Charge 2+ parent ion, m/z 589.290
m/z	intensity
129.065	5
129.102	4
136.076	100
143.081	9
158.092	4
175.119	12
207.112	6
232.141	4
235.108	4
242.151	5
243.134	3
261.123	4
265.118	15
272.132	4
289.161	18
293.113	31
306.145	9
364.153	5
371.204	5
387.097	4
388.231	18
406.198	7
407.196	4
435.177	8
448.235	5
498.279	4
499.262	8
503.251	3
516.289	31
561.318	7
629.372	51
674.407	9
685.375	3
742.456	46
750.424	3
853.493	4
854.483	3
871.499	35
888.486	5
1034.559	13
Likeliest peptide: EC[Carbamidomethyl]DVLILC[Carbamidomethyl]R 90%
Calculated mass: 1176.5631 Da
Protein: Exodeoxyribonuclease 7 large subunit (xseA, Q1LR02)
Position in protein: 230-238
Species: Cupriavidus metallidurans
Residues the ladder does not order: E1-C2, D3-V4, L7-C8
Explained peaks:
175.119 → y1
448.235 → y3
561.318 → y4
674.407 → y5
888.486 → y7
158.092 → y1-NH3
387.097 → b3-H2O
Looks chimeric with: AAYELLQVGGR, charge 2, m/z 588.82; its peaks: b2 143.081, y2 232.141, y3 289.161, b3 306.145, y4 388.231, y5 516.289, y6 629.372, y7 742.456, y8 871.499, y9 1034.559

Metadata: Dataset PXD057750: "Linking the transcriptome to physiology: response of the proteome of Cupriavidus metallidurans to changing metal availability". The sample was sourced from Cupriavidus metallidurans CH34. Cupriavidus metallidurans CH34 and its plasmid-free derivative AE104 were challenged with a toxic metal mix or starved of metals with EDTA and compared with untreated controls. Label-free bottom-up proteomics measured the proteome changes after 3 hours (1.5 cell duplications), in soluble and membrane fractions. Recorded for this sample: medium: Tris-buffered mineral salt medium with sodium gluconate. Proteolytic enzyme: trypsin. Instrument: Orbitrap Exploris 480; fragmentation: HCD.